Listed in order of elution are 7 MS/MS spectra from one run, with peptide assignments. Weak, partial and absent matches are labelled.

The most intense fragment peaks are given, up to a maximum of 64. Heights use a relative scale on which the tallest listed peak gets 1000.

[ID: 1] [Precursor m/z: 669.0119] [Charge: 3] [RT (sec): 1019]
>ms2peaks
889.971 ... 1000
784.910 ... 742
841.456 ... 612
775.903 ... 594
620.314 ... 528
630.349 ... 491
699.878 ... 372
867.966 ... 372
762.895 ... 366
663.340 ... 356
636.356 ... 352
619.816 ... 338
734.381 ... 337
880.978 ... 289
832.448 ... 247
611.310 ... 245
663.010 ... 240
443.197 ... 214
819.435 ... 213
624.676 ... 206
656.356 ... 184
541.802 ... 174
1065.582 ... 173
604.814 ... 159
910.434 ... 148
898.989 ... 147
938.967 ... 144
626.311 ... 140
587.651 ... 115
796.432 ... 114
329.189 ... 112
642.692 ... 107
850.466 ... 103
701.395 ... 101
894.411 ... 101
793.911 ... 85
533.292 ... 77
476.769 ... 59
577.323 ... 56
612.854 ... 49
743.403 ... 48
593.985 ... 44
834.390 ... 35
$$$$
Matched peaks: 533.292 = y9-NH3++ | 541.802 = y9++ | 577.323 = y10++ | 612.854 = y11++ | 626.311 = y17+++ | 636.356 = p-H3PO4+++ | 656.356 = y12++ | 663.010 = p-H2O+++ | 663.340 = p-NH3+++ | 699.878 = y13++ | 701.395 = y6 | 734.381 = y14-H3PO4++ | 784.910 = y15-H3PO4++ | 834.390 = b8-H2O | 841.456 = y16-H3PO4++ | 889.971 = y17-H3PO4++ | 938.967 = y17++ | 1065.582 = y9-NH3
Shortlist: {"KPLTS(+79.97)SSAAPQRPISTQR": "fair", "KPLT(+79.97)SSSAAPQRPISTQR": "speculative"}

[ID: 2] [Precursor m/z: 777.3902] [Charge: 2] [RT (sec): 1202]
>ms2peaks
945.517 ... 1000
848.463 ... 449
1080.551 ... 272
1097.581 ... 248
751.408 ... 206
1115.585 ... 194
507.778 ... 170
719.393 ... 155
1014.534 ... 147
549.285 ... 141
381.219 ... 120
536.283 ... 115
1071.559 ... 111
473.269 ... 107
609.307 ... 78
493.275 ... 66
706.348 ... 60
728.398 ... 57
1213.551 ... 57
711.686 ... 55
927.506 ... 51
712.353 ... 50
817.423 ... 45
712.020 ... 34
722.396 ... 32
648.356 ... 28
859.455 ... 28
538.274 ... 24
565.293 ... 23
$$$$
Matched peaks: 381.219 = y3 | 473.269 = y9++ | 507.778 = y10-H3PO4++ | 536.283 = y5-NH3 | 565.293 = internal-PPPTTA | 706.348 = y13++ | 728.398 = p-H3PO4++ | 751.408 = y7 | 848.463 = y8 | 927.506 = y9-H2O | 945.517 = y9 | 1014.534 = y10-H3PO4 | 1115.585 = y11-H3PO4 | 1213.551 = y11
Shortlist: {"AAVVTS(+79.97)PPPTTAPHK": "firm"}
Modifications: phosphorylation on S6
Matched intensity: 67%

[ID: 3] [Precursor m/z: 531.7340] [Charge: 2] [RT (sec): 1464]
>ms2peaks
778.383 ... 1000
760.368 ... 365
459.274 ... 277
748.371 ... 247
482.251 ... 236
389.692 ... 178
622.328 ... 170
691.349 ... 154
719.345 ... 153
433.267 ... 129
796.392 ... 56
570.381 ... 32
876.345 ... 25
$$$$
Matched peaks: 389.692 = y7-H3PO4++ | 459.274 = y4 | 622.328 = y5 | 691.349 = y6-H3PO4 | 778.383 = y7-H3PO4 | 876.345 = y7
Shortlist: {"SVSS(+79.97)YGNIR": "good", "SVS(+79.97)SYGNIR": "speculative"}
Modifications: phosphorylation on S4
Matched intensity: 60%

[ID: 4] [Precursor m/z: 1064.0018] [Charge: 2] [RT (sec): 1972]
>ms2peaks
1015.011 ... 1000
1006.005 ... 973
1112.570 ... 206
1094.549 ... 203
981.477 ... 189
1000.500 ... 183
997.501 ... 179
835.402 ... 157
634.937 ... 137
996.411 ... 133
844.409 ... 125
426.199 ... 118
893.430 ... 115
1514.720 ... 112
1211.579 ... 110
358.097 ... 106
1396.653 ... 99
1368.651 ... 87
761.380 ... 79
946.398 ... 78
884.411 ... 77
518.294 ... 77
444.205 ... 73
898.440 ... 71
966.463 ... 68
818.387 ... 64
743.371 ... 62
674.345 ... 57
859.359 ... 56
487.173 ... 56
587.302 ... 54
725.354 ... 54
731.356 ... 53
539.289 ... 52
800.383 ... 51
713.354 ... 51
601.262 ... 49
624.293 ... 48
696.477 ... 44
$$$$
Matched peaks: 518.294 = y5 | 674.345 = y7-H3PO4 | 713.354 = b8-H2O | 725.354 = y14-H2O++ | 731.356 = b8 | 761.380 = y8-H3PO4 | 800.383 = b9-H2O | 818.387 = b9 | 844.409 = y18-H3PO4++ | 859.359 = y8 | 884.411 = y18-H2O++ | 898.440 = y9-H3PO4 | 996.411 = y9 | 1015.011 = p-H3PO4++ | 1112.570 = y11-H3PO4 | 1396.653 = y13
Shortlist: {"LIDSSGSASVLTHSSS(+79.97)GNSLK": "tentative", "LIDSSGSASVLTHSS(+79.97)SGNSLK": "speculative", "LIDSSGSASVLTHS(+79.97)SSGNSLK": "speculative", "LIDSSGSASVLTHSSSGNS(+79.97)LK": "speculative"}

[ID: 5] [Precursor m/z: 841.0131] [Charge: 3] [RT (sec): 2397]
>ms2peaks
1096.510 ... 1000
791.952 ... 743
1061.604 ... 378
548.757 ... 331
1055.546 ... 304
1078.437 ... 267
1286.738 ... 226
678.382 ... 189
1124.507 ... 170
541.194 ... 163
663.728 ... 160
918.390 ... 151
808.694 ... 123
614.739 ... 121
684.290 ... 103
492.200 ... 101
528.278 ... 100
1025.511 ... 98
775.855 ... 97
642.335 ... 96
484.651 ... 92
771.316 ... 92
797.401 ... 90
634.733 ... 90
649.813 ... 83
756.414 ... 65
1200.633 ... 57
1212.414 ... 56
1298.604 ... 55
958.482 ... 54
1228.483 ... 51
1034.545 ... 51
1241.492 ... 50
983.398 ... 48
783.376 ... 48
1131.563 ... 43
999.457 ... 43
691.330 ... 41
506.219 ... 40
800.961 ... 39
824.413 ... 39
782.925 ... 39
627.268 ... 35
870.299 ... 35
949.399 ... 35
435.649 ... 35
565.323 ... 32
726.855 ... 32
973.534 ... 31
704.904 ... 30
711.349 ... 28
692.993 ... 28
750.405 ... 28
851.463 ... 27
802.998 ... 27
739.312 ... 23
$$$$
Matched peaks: 484.651 = b8++ | 492.200 = b9-H3PO4++ | 541.194 = b9++ | 548.757 = y9++ | 614.739 = b11-H3PO4++ | 663.728 = b11++ | 797.401 = y6 | 870.299 = b8-H3PO4 | 983.398 = b9-H3PO4 | 999.457 = y8 | 1096.510 = y9 | 1212.414 = b10 | 1228.483 = b11-H3PO4
Shortlist: {"(-17.03)-QHS(+79.97)GDHENLMNVPSDKEMFSR": "good"}
Modifications: cyclisation to pyroglutamate on the N-terminus and phosphorylation on S3
Matched intensity: 35%

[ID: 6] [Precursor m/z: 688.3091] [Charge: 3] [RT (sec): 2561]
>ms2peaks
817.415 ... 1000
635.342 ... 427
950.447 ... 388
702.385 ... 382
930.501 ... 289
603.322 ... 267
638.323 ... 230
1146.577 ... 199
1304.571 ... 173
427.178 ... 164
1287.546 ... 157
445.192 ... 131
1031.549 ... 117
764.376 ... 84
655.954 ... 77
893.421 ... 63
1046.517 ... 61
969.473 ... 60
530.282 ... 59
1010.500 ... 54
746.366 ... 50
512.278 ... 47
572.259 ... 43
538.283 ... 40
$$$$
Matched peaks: 512.278 = b5-H2O | 530.282 = b5 | 538.283 = y4 | 635.342 = y5 | 746.366 = y6-H2O | 764.376 = y6 | 893.421 = y7 | 950.447 = y8
Shortlist: {"LLESSLS(+79.97)SSEGEEPVEYK": "speculative", "LLESSLSS(+79.97)SEGEEPVEYK": "speculative", "LLESSLSSS(+79.97)EGEEPVEYK": "speculative", "LLESS(+79.97)LSSSEGEEPVEYK": "speculative"}

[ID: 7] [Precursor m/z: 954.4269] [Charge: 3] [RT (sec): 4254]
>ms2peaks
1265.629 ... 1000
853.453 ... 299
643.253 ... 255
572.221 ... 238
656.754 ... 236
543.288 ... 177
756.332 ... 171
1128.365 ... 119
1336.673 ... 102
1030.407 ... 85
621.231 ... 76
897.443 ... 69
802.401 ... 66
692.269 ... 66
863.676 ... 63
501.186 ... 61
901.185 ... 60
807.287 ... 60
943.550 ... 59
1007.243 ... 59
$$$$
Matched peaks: 543.288 = y5 | 802.401 = y17-NH3++ | 853.453 = y9 | 1128.365 = b11 | 1265.629 = y12 | 1336.673 = y13
Shortlist: {"AAS(+79.97)GEDSTEEALAAAAAPWEGGPVPGVDR": "speculative", "AASGEDS(+79.97)TEEALAAAAAPWEGGPVPGVDR": "speculative", "AASGEDST(+79.97)EEALAAAAAPWEGGPVPGVDR": "speculative"}

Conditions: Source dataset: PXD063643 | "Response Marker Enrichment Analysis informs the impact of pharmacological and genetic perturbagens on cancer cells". Sample: Homo sapiens. This study builds and validates an enrichment method, Response Marker Enrichment Analysis, for inferring the effects of drugs on cancer cells from proteomics data. In this phosphoproteomics set, three acute myeloid leukaemia cell lines (P31/FUJ, MV4-11, HL-60) were treated with cytarabine for 2, 6 or 24 hours or left as controls, in triplicate, to build compound activity marker signatures. Recorded for this sample: strain: MV4-11; material: acute myeloid leukaemia cell line cells; health: acute myeloid leukaemia; extract: phosphopeptide enrichment (TiO2). Cleavage enzyme: trypsin. Analysis was carried out on Q Exactive.